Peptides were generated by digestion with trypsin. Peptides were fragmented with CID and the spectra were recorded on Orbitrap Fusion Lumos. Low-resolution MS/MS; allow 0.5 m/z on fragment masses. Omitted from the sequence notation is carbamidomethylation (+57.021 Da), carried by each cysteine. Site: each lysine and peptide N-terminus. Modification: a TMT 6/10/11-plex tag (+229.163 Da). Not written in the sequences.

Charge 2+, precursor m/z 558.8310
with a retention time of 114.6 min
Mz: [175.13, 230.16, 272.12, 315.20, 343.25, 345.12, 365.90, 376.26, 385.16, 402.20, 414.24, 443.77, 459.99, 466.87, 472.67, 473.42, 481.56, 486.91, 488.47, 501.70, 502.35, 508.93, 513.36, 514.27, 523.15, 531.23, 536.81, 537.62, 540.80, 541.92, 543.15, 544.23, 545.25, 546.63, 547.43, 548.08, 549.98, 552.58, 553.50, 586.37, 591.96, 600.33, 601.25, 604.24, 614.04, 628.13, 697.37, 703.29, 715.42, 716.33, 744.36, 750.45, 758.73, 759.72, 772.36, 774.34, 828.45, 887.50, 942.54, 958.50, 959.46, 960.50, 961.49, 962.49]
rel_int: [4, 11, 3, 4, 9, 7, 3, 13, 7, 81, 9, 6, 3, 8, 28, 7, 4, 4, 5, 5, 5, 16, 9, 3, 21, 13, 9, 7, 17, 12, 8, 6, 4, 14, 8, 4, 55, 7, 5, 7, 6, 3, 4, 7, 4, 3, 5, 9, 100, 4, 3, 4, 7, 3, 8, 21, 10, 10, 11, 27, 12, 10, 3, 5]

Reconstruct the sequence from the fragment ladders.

For precursor m/z 558.8310 and charge 2+: neutral mass 1115.647 Da.

Beginning at water plus a proton (19.018), read the y ions from the C-terminus:
y1 175.13: +156.11 = R
y3 402.20: +227.07 = a gap, perhaps A + R, or L/I + N, or Q + V
y5 604.24: +202.04 = a gap, perhaps A + M, or D + S, or T + T
y6 703.29: +99.05 = V
y7 774.34: +71.05 = A
Delta mass, final y ion to intact peptide (MH+): 342.31 = L/I with the terminal +229.16

b series, read from the N-terminus, starting from a proton (1.007):
b1 343.25: +342.24 = L/I with the terminal +229.16
b2 414.24: +70.99 = A
b3 513.36: +99.12 = V
b4 600.33: +86.97 = S
b5 715.42: +115.09 = D
b6 828.45: +113.03 = L/I
b7 942.54: +114.09 = N
Whole peptide (MH+, less water) minus the last b ion: 156.10 = R

The peptide in the match is LAVSDLNR, at 1115.650 Da by calculation. Telling L from I takes more than these masses.

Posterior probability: 99%
Peak identities:
- 175.13: y1+
- 272.12: y2-NH3+
- 315.20: a1+
- 343.25: b1+
- 385.16: y3-NH3+
- 402.20: y3+
- 414.24: b2+
- 513.36: b3+
- 514.27: b3+ isotope
- 549.98: p-H2O++
- 600.33: b4+
- 604.24: y5+
- 697.37: b5-H2O+
- 703.29: y6+
- 715.42: b5+
- 716.33: b5+ isotope
- 774.34: y7+
- 828.45: b6+
- 942.54: b7+